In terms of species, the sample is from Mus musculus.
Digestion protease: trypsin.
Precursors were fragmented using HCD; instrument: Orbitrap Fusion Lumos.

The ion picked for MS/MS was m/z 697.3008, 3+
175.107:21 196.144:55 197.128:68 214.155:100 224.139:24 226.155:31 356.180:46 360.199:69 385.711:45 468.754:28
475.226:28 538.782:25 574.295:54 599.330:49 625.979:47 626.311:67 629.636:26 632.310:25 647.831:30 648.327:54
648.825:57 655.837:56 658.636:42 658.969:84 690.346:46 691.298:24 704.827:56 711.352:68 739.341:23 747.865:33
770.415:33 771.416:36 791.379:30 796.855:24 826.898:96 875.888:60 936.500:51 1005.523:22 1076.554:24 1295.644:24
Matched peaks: 360.20 is y3 +ANR; 475.23 is y4 +D; 574.30 is y5 +V; 711.35 is y6 +H; 356.18 is y6^2+; 936.50 is y8 +PK; 468.75 is y8^2+; 704.83 is y12^2+; 1005.52 is y9-H3PO4; 1076.55 is y10-H3PO4; 538.78 is y10-H3PO4^2+; 655.84 is y12-H3PO4^2+; 739.34 is y13-H3PO4^2+; 796.86 is y14-H3PO4^2+; 875.89 is y16-H3PO4^2+; 224.14 is b2-H2O; 214.16 is a2; 691.30 is precursor-H2O^3+; 226.16 is PK internal
First choice: QIASDS[+79.9663]PHAS[+79.9663]PKHVDANR
Chance of being right: 0.99
Mods: phosphorylation on S6 and phosphorylation on S10 | Share of listed intensity explained: 46% | Cleavages seen: 6 of 17 | Protein: Protein TANC2 (Tanc2, A2A690) | Position in protein: 395-412 | Protein's organism: Mus musculus